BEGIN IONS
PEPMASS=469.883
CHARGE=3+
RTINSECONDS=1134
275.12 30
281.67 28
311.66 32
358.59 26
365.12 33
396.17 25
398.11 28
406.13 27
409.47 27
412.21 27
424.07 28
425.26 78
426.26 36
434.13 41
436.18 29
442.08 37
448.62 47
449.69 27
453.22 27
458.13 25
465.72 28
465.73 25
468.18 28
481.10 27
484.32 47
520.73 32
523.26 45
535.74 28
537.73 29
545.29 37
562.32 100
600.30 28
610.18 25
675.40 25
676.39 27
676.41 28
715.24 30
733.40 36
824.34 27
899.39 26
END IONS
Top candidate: QQDNC(cam)SLHHLR
Assignment confidence: 0.55
Measured neutral mass: 1406.627 Da
Marked peaks:
y4: 562.32
y3: 425.26
y4-NH3: 545.29
b6-H2O: 715.24
b4-H2O: 468.18
y4^2: 281.67
y7-NH3^2: 453.22
y5: 675.40

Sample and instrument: enzyme=trypsin. The spectra were recorded on timsTOF Pro.